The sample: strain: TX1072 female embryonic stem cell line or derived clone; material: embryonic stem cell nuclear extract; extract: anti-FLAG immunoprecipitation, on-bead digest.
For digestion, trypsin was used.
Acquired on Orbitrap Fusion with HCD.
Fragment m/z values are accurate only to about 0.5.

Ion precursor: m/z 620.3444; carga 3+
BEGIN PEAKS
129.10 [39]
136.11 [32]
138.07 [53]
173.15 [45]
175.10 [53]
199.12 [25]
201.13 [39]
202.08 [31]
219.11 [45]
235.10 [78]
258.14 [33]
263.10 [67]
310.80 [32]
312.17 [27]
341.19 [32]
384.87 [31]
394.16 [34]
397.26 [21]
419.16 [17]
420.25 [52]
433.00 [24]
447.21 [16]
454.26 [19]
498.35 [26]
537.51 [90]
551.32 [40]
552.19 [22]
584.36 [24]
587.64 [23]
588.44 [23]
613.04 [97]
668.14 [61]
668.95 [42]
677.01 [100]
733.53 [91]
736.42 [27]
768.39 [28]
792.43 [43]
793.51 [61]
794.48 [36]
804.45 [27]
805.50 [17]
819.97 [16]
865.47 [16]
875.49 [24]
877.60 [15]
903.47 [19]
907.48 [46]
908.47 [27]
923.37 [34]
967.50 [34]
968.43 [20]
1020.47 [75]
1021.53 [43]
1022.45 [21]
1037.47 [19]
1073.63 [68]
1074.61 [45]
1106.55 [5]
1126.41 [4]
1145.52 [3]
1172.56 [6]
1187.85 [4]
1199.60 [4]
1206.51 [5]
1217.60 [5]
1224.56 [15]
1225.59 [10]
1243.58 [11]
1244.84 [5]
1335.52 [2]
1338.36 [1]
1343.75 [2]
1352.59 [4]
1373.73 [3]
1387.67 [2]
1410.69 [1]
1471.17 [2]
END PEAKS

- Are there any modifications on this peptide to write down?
  No reportable modification.

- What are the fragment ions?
  y1 = 175.10 | y5++ = 310.80 | y6 = 733.53 | y7 = 804.45 | y8 = 875.49 | y10 = 1073.63 | y10++ = 537.51 | y12 = 1243.58 | y15++ = 792.43 | b12 = 1126.41 | b3-H2O = 258.14 | b8-H2O = 768.39 | b9-H2O = 865.47 | y7 13C = 805.50 | y10 13C = 1074.61

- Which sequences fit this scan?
  TSSLQVGLPTAAIPHNPR
Probability correct: 99%
Other possibilities: none in contention

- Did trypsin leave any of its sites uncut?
  Missed sites: 0.

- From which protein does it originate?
  Flap endonuclease GEN homolog 1 (Gen1, Q8BMI4), residues 756 to 773.

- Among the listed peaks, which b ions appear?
  b12.

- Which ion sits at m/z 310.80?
  m/z 310.80, ion y5++, the last 5 residues (PHNPR), charge 2+.